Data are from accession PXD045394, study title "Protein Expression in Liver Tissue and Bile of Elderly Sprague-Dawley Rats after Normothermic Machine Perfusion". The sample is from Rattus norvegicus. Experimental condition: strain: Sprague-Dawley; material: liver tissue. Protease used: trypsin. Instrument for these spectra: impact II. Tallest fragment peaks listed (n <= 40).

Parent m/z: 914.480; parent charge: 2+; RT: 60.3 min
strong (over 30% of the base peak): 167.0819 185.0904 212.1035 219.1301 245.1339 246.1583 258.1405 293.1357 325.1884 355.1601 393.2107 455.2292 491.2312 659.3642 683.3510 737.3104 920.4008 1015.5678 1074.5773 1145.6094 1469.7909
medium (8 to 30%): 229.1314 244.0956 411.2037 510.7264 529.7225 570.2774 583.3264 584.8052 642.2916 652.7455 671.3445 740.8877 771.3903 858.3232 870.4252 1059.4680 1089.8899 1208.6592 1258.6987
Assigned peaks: 659.3642 = y6; 1074.5773 = y10; 1145.6094 = y11 +A; 1258.6987 = y12 +I; 1469.7909 = y14 +PN; 245.1339 = b2 +LM; 570.2774 = b5 +NPN; 683.3510 = b6 +I; 325.1884 = PNI internal
Peptide: LMNPNIASVQTNEVGLK - 90%
Modified residues: none; Chemical formula: C78H134N22O26S; Calculated mass: 1826.9560 Da; Intensity explained: 28%; Cleavages seen: 6 of 16; Source protein: Carbamoyl-phosphate synthase [ammonia], mitochondrial (Cps1, P07756); Species: Rattus norvegicus; Measured neutral mass: 1826.945 Da; Peptide ends: one end was not made by the enzyme; Stretches of unproven order: L1-M2, P4-N5, S8-T11, N12-K17